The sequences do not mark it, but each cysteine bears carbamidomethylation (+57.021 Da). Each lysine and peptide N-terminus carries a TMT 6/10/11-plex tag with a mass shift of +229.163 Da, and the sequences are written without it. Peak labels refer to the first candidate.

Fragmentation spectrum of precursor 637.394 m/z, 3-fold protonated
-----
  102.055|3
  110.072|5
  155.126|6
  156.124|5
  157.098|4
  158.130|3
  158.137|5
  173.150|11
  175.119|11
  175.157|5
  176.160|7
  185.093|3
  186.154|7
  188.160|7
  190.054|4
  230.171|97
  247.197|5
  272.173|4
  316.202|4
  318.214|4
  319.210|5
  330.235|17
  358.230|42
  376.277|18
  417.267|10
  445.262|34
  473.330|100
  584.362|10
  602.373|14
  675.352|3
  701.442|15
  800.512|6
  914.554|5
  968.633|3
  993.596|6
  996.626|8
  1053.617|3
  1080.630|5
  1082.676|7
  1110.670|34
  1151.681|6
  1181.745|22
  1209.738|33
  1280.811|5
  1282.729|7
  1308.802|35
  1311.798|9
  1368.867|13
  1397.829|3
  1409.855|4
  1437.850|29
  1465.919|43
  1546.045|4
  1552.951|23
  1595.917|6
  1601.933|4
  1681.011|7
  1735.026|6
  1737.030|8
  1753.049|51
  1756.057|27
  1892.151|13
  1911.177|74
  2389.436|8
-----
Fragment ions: 102.055 immonium E | 157.098 internal SP-CO | 185.093 internal SP | 230.171 cleaved tag | 330.235 a1 | 358.230 b1 | 376.277 y1 | 417.267 a2 | 445.262 b2 | 473.330 y2 | 584.362 y3-H2O | 602.373 y3 | 701.442 y4 | 800.512 y5 | 914.554 y6 | 968.633 a5 | 996.626 b5 | 1082.676 a6 | 1110.670 b6 | 1181.745 a7 | 1209.738 b7 | 1280.811 a8 | 1308.802 b8 | 1368.867 y8 | 1409.855 a9 | 1437.850 b9 | 1465.919 y9 | 1552.951 y10
Putative peptide: QSPPKNVVEPK [0.99]
Molecular formula: C78[13C]12H151N18[15N]3O23; Monoisotopic mass: 1909.1605 Da; Matched intensity: 65%; Bond coverage: 9 of 10; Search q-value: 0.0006; From protein: Isoform 2 of NADH dehydrogenase [ubiquinone] flavoprotein 3, mitochondrial (NDUFV3, P56181-2); Residues: 52-62; Precursor neutral mass: 1909.160 Da

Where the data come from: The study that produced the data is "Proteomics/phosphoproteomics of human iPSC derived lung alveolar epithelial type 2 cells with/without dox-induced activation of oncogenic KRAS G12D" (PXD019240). The sample was sourced from Homo sapiens. Recorded for this sample: strain: iPSC line with NKX2-1 GFP and SFTPC tdTomato reporters; material: iPSC-derived alveolar epithelial type 2 cells; genotype: doxycycline-inducible KRAS G12D in AAVS1; extract: whole proteome; tmt mix: doxycycline vs vehicle. Proteins were digested with trypsin. The instrument was Q Exactive HF-X. Fragments with a clear isotope pattern were recalculated as singly charged ions.